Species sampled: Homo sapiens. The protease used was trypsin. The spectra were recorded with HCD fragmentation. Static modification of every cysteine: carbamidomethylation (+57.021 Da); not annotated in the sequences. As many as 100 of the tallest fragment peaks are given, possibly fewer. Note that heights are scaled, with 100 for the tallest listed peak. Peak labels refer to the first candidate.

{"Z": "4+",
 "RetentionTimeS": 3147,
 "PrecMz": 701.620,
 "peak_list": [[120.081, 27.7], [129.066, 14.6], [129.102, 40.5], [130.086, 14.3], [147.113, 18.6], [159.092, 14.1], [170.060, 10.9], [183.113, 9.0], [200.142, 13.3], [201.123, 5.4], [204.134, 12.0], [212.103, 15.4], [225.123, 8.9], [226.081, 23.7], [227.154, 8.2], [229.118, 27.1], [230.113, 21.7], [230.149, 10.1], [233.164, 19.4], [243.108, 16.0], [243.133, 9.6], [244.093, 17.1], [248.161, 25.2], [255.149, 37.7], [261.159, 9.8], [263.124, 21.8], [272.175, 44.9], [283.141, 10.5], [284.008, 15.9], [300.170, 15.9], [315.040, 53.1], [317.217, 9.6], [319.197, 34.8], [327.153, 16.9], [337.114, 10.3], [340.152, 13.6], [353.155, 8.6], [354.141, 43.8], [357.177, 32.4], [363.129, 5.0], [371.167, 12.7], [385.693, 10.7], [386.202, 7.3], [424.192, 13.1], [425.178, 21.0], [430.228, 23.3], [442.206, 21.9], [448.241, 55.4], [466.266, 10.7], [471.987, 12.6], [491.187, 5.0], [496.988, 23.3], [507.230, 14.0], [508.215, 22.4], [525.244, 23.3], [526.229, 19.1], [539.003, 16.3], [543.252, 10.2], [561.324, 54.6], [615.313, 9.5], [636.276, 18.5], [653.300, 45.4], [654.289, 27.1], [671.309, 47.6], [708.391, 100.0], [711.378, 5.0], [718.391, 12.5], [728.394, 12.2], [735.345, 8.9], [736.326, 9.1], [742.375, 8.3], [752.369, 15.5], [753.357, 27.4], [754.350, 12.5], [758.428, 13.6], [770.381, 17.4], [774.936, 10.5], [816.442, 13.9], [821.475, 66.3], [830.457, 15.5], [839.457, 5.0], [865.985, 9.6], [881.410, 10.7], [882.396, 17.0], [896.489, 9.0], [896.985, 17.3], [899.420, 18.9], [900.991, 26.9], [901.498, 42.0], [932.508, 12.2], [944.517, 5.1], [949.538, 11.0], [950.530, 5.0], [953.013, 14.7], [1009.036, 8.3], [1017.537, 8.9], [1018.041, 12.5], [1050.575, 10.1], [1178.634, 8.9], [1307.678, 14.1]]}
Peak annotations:
y1	147.113
y2	248.161
y3	319.197
y4	448.241
y5	561.324
y6	708.391
y7	821.475
y8	949.538
y9	1050.575
y10	1178.634
y11	1307.678
y12 2+	718.391
y13 2+	774.936
y15 2+	896.489
y16 2+	953.013
y17 2+	1017.537
b2	243.108
b3	371.167
b4	442.206
b5	543.252
b6	671.309
b7	770.381
b8	899.420
y1-H2O	129.102
y1-NH3	130.086
y2-H2O	230.149
y4-H2O	430.228
y8-NH3	932.508
y8-H2O 2+	466.266
y14-NH3 2+	830.457
y16-NH3 2+	944.517
y17-NH3 2+	1009.036
b2-NH3	226.081
b3-H2O	353.155
b3-NH3	354.141
b4-H2O	424.192
b4-NH3	425.178
b5-H2O	525.244
b5-NH3	526.229
b6-H2O	653.300
b6-NH3	654.289
b7-H2O	752.369
b7-NH3	753.357
b8-H2O	881.410
b8-NH3	882.396
internal VE-CO	201.123
internal TQ-H2O	212.103
internal EL-H2O	225.123
internal VE	229.118
internal TQ	230.113
internal LF-CO	233.164
internal EL	243.133
internal DQ	244.093
internal LF	261.159
internal QVE	357.177
internal KEQ	386.202
imm. F	120.081
y15 2+ iso1	896.985
y17 2+ iso1	1018.041
Candidates, best first: {"QNQATQVELDQLKEQTQLFIEATK": "very likely, 90%"}
Chemical formula: C121H199N33O43
Intensity explained: 66%
Backbone bonds with an ion: 21 of 23
Source protein: CLOCK-interacting pacemaker (CIPC, Q9C0C6)
Species: Homo sapiens
Precursor neutral mass: 2802.451 Da